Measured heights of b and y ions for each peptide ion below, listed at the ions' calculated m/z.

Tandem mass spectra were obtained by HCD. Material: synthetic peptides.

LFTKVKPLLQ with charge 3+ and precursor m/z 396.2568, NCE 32
147.076 = 100% (y1); 260.160 = 17% (y2); 261.160 = 45% (b2); 362.207 = 6% (b3); 407.763 = 6% (b7 2+); 463.805 = 5% (y8 2+);
464.305 = 6% (b8 2+); 470.297 = 23% (y4); 490.302 = 7% (b4); 589.371 = 16% (b5); 598.392 = 16% (y5); 697.461 = 16% (y6);
717.466 = 7% (b6); 814.519 = 33% (b7); 825.556 = 7% (y7); 927.603 = 46% (b8)

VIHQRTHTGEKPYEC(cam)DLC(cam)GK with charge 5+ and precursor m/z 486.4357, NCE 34
147.113 = 33% (y1); 182.586 = 4% (y3 2+); 204.134 = 46% (y2); 213.160 = 6% (b2); 350.219 = 9% (b3); 364.165 = 100% (y3);
477.249 = 32% (y4); 559.622 = 20% (b14 3+); 580.302 = 27% (b10 2+); 592.276 = 22% (y5); 651.307 = 37% (b16 3+); 752.307 = 15% (y6)

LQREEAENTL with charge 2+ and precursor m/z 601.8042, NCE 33
132.102 = 11% (y1); 233.150 = 26% (y2); 242.150 = 7% (b2); 328.672 = 2% (b5 2+); 347.193 = 2% (y3); 364.190 = 3% (b6 2+);
398.251 = 7% (b3); 428.712 = 8% (b7 2+); 485.733 = 7% (b8 2+); 527.294 = 4% (b4); 536.257 = 12% (b9 2+); 656.336 = 38% (b5);
727.373 = 47% (b6); 856.416 = 100% (b7); 961.458 = 7% (y8); 970.459 = 83% (b8); 1071.506 = 11% (b9); 1089.517 = 2% (y9)

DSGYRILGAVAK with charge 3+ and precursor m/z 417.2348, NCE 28
147.113 = 26% (y1); 159.113 = 1% (y3 2+); 194.631 = 1% (y4 2+); 203.066 = 12% (b2); 218.150 = 22% (y2); 223.142 = 1% (y5 2+);
290.130 = 1% (b5 2+); 317.218 = 33% (y3); 346.672 = 1% (b6 2+); 388.255 = 3% (y4); 414.277 = 5% (y8 2+); 445.277 = 34% (y5);
495.808 = 16% (y9 2+); 524.319 = 100% (y10 2+); 558.361 = 8% (y6); 567.835 = 24% (y11 2+); 579.252 = 7% (b5); 671.445 = 1% (y7);
692.336 = 7% (b6); 933.479 = 1% (b9)

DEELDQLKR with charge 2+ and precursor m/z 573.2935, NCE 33
175.119 = 38% (y1); 245.077 = 100% (b2); 272.682 = 3% (y4 2+); 303.214 = 18% (y2); 330.195 = 6% (y5 2+); 374.119 = 64% (b3);
386.737 = 19% (y6 2+); 416.298 = 16% (y3); 451.259 = 32% (y7 2+); 487.203 = 6% (b4); 515.780 = 19% (y8 2+); 544.357 = 48% (y4);
602.230 = 4% (b5); 659.383 = 92% (y5); 730.289 = 2% (b6); 772.468 = 67% (y6); 843.373 = 2% (b7); 901.510 = 55% (y7);
1030.553 = 1% (y8)

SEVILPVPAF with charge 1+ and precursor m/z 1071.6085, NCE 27
166.086 = 1% (y1); 217.082 = 4% (b2); 237.123 = 1% (y2); 316.150 = 35% (b3); 334.176 = 100% (y3); 429.234 = 63% (b4);
433.245 = 2% (y4); 530.297 = 50% (y5); 542.318 = 36% (b5); 639.371 = 17% (b6); 643.381 = 13% (y6); 738.440 = 18% (b7);
756.465 = 1% (y7); 835.492 = 1% (b8); 855.534 = 1% (y8); 906.529 = 1% (b9)